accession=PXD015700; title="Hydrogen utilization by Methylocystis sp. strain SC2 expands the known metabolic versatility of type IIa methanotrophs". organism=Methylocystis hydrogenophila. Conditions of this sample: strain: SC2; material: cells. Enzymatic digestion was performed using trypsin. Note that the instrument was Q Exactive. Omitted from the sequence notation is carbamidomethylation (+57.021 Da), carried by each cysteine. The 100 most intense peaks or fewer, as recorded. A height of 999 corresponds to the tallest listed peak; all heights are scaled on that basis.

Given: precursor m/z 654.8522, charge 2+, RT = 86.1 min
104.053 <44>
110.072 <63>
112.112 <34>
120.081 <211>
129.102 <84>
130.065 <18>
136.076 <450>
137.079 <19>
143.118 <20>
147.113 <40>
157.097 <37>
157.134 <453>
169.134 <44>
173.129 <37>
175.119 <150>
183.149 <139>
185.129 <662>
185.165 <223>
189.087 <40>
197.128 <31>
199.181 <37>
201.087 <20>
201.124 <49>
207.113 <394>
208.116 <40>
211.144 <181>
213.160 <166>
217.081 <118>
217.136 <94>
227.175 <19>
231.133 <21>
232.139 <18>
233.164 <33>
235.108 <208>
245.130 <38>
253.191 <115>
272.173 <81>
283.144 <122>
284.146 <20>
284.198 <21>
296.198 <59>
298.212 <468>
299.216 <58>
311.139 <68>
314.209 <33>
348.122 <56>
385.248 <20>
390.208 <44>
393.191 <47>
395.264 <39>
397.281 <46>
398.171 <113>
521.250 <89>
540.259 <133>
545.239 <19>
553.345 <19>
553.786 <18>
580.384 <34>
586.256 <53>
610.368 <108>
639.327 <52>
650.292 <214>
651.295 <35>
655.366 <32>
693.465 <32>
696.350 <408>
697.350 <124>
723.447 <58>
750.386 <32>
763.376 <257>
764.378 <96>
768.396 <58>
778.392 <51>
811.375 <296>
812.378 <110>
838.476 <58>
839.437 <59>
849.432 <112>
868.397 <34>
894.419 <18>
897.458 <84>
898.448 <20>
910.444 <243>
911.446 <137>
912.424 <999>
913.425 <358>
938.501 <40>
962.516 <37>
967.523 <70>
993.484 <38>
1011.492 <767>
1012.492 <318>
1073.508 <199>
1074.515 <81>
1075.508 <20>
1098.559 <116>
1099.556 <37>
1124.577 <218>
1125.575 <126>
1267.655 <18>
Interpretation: AIIVTDGVFSMR
ID confidence: almost certain, 99%
Precursor error: -0.7 ppm
Bonds covered: 9 of 11
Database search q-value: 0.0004
Order taken from the database: A1-I2, S10-M11
Ion assignments:
175.12 → y1
393.19 → y3
540.26 → y4
639.33 → y5
696.35 → y6
811.38 → y7
912.42 → y8
1011.49 → y9
1124.58 → y10
185.13 → b2
298.21 → b3
397.28 → b4
894.42 → y8-H2O
993.48 → y9-H2O
553.79 → y10-H2O++
157.13 → a2
129.10 → int GV-CO
157.10 → int GV
173.13 → int VT-CO
185.17 → int IV-CO
189.09 → int TD-CO
199.18 → int II-CO
201.12 → int VT
213.16 → int IV
217.08 → int TD
227.18 → int II
296.20 → int IVT-H2O
314.21 → int IVT
104.05 → imm. M
120.08 → imm. F
299.22 → b3 13C
697.35 → y6 13C
812.38 → y7 13C
913.43 → y8 13C
1012.49 → y9 13C
1125.58 → y10 13C
Probably co-isolated: SFYFLEMNTR, charge 2, m/z 654.31; its peaks: b2 235.11, y3 390.21, b3 398.17, y4 521.25, b4 545.24, y5 650.29, y6 763.38, y7 910.44, y8 1073.51